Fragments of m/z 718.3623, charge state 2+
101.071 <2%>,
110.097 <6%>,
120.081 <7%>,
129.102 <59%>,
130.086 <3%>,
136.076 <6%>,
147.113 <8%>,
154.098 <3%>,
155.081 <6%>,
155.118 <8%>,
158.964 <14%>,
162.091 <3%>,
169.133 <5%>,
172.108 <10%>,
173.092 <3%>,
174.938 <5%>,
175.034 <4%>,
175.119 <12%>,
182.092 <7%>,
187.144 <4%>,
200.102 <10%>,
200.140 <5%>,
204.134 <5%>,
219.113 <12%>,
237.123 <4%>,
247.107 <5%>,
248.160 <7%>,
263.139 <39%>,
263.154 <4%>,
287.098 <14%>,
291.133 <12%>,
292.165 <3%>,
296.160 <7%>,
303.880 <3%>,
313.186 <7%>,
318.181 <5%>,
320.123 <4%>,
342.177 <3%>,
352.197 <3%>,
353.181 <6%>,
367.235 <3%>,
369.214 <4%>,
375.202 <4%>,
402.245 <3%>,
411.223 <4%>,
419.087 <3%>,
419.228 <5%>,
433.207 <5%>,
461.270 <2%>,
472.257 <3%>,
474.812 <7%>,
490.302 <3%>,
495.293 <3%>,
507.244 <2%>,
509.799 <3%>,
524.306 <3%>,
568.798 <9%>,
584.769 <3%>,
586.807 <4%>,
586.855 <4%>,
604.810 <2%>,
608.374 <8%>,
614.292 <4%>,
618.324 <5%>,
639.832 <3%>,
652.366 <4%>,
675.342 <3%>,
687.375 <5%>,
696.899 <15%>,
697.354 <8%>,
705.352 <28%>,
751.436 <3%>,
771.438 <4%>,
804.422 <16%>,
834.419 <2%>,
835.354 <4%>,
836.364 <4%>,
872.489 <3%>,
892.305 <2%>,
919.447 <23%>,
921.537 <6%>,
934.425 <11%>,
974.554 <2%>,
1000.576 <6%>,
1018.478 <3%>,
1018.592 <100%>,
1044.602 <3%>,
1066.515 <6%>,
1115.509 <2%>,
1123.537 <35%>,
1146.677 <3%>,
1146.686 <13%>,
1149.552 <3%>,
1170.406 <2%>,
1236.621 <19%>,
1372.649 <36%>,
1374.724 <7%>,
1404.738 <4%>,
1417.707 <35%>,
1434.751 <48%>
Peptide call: QALGFDVSSEQVR
Conf.: 99%
Chemical formula: C61H98N18O22
Intensity explained: 25%
Bond coverage: 9 of 12
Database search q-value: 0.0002
Source protein: histidine kinase (NVIE_001570, A0A060HME2)
Position in protein: 150-162
Neutral mass: 1434.710 Da
Residues whose order the peaks leave open: Q1-A2, S9-E10, Q11-V12
Fragment matches:
101.071 → a1
120.081 → imm F
172.108 → a2
175.119 → y1
182.092 → b2-H2O
200.102 → b2
296.160 → b3-NH3
313.186 → b3
318.181 → LGF internal
320.123 → GFD internal
352.197 → b4-H2O
353.181 → y6^2
402.245 → y3
433.207 → LGFD internal
614.292 → b6-H2O
618.324 → y5
705.352 → y6
804.422 → y7
919.447 → y8
1066.515 → y9
1123.537 → y10
1236.621 → y11

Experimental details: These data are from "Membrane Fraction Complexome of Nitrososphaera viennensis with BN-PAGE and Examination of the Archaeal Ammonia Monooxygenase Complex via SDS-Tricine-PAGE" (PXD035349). The sample was prepared from Nitrososphaera viennensis EN76. Sample conditions: strain: EN76; material: membrane fraction; medium: freshwater medium with ammonium chloride and pyruvate; setting: continuous bioreactor culture; extract: n-dodecyl-beta-D-maltoside solubilised membrane proteins, gel bands. Peptides were generated by digestion with trypsin. Note that the instrument was Q Exactive HF. Multiply charged fragments may be listed at their singly charged m/z, since the data were charge-deconvoluted.